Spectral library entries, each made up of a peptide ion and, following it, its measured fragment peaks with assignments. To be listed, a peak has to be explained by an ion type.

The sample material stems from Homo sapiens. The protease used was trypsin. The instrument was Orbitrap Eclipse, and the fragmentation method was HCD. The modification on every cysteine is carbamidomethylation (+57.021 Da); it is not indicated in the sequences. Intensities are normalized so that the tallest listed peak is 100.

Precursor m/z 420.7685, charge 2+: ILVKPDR
```
158.092 1 = y1-NH3
175.119 32 = y1
185.165 10 = int LV-CO
199.180 63 = a2
213.160 4 = int LV
227.175 41 = b2
228.172 11 = int VK
249.638 3 = y4-NH3++
258.150 11 = y4++
273.118 1 = y2-NH3
307.685 9 = y5++
326.244 1 = b3
364.227 30 = y6++
370.173 7 = y3-NH3
387.199 57 = y3
497.287 2 = y4-H2O
498.269 2 = y4-NH3
515.293 47 = y4
596.346 1 = y5-H2O
597.341 2 = y5-NH3
614.362 100 = y5
710.417 2 = y6-NH3
727.446 23 = y6
```
Reliability: 95%

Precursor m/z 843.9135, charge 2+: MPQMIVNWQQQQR
```
175.119 17 = y1
198.124 5 = int PQ-CO
201.105 12 = a2
226.119 38 = int PQ
229.102 7 = b2
232.114 3 = int QM-CO
260.107 9 = int QM
303.179 6 = y2
339.152 6 = b3-H2O
357.159 67 = b3
373.192 4 = int QMI
431.237 7 = y3
460.205 10 = a4
470.243 21 = int PQMI
488.200 28 = b4
559.294 15 = y4
573.287 13 = a5
601.287 14 = b5
657.320 3 = y10-NH3++
687.353 24 = y5
769.884 5 = y12-NH3++
778.400 11 = y12++
835.410 3 = precursor-NH3++
856.400 3 = y6-NH3
873.433 36 = y6
970.458 5 = y7-NH3
987.475 75 = y7
1069.528 7 = y8-NH3
1086.544 100 = y8
1199.627 56 = y9
1330.667 48 = y10
1441.703 9 = y11-NH3
1458.735 24 = y11
```
Reliability: 99%